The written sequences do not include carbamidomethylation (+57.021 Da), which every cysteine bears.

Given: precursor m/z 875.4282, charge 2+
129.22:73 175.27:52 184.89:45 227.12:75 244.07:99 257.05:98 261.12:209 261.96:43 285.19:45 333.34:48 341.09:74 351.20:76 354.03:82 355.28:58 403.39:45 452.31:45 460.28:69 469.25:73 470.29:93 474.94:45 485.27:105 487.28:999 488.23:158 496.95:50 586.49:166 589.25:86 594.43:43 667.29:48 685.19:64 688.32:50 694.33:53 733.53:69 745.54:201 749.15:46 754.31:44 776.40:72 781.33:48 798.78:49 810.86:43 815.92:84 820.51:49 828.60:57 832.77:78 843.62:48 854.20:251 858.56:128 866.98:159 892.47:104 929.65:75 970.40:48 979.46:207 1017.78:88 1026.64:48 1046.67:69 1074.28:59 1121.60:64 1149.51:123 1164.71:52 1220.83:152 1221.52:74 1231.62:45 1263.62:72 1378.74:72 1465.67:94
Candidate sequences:
1. [+43.0058]-AGISFGKDDMVVPENK | likely
Marked peaks: 129.22 (y1-H2O), 244.07 (y2-NH3), 257.05 (a3), 261.12 (y2), 285.19 (b3), 354.03 (b4-H2O), 469.25 (y4-H2O), 470.29 (y4-NH3), 487.28 (y4), 488.23 (y4 iso1), 586.49 (y5), 667.29 (y6-H2O), 685.19 (y6), 733.53 (y13 2+), 745.54 (b14 2+), 1046.67 (y9), 1164.71 (b11), 1231.62 (y11), 1263.62 (b12), 1378.74 (y12), 1465.67 (y13)

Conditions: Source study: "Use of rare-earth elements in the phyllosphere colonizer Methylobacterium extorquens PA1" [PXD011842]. Sampled organism(s): Methylorubrum extorquens PA1. Recorded for this sample: strain: PA1; material: bacterial cells. The proteins had been digested by trypsin. These are HCD spectra acquired on Orbitrap Fusion. Low-resolution MS/MS; allow 0.5 m/z on fragment masses.